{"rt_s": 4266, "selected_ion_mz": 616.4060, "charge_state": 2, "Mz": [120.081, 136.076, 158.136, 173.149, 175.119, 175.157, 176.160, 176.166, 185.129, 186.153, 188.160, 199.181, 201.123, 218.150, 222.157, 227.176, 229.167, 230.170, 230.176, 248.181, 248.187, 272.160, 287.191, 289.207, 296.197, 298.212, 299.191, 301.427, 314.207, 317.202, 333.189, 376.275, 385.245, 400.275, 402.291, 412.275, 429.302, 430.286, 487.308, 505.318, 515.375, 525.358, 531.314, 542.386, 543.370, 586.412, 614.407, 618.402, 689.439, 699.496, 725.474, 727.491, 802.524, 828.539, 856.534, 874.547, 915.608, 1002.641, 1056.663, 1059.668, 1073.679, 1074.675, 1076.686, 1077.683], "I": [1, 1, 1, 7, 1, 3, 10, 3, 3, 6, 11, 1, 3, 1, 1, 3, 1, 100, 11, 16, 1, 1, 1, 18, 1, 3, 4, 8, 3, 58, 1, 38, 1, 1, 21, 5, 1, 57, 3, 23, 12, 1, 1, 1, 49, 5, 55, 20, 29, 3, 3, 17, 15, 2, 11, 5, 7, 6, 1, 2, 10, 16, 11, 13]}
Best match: (tmt)-SILALEK(tmt) (confidence 0.80); alternatively (tmt)-SLLALEK(tmt) (confidence 0.20)
Measured neutral mass: 1230.797 Da
Interpreted peaks for the first candidate:
185.13	int. LA
199.18	int. IL-CO
227.18	int. IL
230.17	tag ion
289.21	a1
298.21	int. ILA
317.20	b1
376.28	y1
402.29	a2
412.28	b2-H2O
430.29	b2
487.31	y2-H2O
505.32	y2
515.38	a3
525.36	b3-H2O
543.37	b3
586.41	a4
614.41	b4
618.40	y3
689.44	y4
699.50	a5
727.49	b5
802.52	y5
828.54	a6
856.53	b6
915.61	y6

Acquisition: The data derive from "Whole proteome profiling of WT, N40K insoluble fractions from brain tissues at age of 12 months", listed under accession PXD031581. Organism: Mus musculus. Cleavage enzyme: trypsin. Fragmentation was carried out by HCD, with Q Exactive HF as the instrument.